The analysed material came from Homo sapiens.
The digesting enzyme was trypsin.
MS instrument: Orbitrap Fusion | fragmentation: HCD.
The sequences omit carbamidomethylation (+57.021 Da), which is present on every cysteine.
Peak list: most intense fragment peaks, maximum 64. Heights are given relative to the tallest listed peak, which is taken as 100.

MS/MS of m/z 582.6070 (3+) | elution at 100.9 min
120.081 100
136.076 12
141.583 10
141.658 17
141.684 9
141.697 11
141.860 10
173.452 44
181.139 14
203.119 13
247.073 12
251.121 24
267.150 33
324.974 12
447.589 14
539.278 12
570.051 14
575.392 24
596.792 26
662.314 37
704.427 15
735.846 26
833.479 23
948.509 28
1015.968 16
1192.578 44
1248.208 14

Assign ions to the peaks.
ion	m/z
immonium F	120.08
y9	1192.58
y10++	662.31
y7	948.51
y11++	735.85
y9++	596.79
y4	575.39
y6	833.48
y1	181.14
y8++	539.28
immonium Y	136.08

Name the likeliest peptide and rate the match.
- GAFFMDEDEEVYK[Label:2H(4)]R[Label:13C(6)] (very strong, 99%)